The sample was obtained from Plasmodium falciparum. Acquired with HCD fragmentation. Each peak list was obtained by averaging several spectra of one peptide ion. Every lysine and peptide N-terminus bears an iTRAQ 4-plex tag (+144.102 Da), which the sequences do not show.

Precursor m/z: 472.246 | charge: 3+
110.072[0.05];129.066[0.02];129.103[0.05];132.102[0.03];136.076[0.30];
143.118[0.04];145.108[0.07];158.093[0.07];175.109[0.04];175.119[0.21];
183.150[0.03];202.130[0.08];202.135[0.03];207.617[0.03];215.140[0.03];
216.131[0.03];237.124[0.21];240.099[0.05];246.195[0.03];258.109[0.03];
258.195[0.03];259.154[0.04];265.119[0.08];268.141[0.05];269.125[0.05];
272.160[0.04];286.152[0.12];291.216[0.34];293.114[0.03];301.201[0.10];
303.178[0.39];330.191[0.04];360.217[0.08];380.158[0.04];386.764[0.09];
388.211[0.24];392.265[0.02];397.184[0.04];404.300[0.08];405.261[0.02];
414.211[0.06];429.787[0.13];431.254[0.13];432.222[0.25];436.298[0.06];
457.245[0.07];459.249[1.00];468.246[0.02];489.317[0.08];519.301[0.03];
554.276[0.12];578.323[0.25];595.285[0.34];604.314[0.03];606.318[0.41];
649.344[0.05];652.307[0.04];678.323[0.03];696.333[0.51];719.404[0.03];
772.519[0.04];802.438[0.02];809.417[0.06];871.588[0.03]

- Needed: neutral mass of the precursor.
  1413.716 Da. Working: subtract the proton mass 1.00728 from the m/z, then multiply by 3.

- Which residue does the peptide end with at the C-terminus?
  Arginine [R].

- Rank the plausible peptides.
  * GWAFITYEQR (high, 99%)

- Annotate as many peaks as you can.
  136.076 is imm(Y) | 145.108 is whole tag | 158.093 is y1-NH3 | 175.119 is y1 | 202.130 is b1 | 215.140 is int(IT) | 237.124 is int(TY-CO) | 240.099 is int(EQ-H2O) | 258.109 is int(EQ) | 265.119 is int(TY) | 286.152 is y2-NH3 | 293.114 is int(YE) | 303.178 is y2 | 360.217 is a2 | 388.211 is b2 | 414.211 is y3-H2O | 431.254 is a3 | 432.222 is y3 | 459.249 is b3 | 578.323 is a4 | 595.285 is y4 | 606.318 is b4 | 678.323 is y5-H2O | 696.333 is y5 | 719.404 is b5 | 802.438 is b6-H2O | 809.417 is y6